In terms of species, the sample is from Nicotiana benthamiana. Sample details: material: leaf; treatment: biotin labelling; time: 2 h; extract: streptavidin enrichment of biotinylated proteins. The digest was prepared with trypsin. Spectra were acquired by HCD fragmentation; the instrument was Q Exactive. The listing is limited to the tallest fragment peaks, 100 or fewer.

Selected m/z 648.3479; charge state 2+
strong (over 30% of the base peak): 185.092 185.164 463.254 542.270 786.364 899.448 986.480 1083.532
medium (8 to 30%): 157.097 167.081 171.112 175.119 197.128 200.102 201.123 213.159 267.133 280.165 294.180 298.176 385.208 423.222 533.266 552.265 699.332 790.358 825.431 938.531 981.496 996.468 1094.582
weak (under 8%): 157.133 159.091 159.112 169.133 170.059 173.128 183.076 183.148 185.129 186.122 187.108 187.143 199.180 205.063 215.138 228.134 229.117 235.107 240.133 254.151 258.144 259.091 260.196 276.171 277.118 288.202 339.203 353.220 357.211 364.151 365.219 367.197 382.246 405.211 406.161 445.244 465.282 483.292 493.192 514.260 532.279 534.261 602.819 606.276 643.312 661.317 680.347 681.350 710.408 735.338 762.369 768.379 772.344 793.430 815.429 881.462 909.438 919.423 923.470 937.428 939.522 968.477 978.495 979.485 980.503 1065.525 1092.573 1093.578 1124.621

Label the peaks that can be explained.
294.180 [y2]; 423.222 [y3]; 552.265 [y4]; 699.332 [y5]; 786.364 [y6]; 899.448 [y7]; 986.480 [y8]; 1083.532 [y9]; 542.270 [y9++]; 213.159 [b2]; 276.171 [y2-H2O]; 405.211 [y3-H2O]; 968.477 [y8-H2O]; 1065.525 [y9-H2O]; 533.266 [y9-H2O++]; 185.164 [a2]; 157.097 [int(PS-CO)]; 167.081 [int(PS-H2O)]; 173.128 [int(SL-CO)]; 185.092 [int(PS)]; 201.123 [int(SL)]; 235.107 [int(SF)]; 259.091 [int(EE)]; 277.118 [int(FE)]; 280.165 [int(IPS-H2O)]; 298.176 [int(IPS)]; 364.151 [int(SFE)]; 385.208 [int(PSLS)]; 406.161 [int(FEE)]; 493.192 [int(SFEE)]; 532.279 [int(PSLSF)]; 661.317 [int(PSLSFE)]

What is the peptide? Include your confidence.
VIPSLSFEEFK
Certainty: 99%

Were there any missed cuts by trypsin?
No site was missed.

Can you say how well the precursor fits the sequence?
Against the calculated m/z of 648.3477, the error is +0.3 ppm.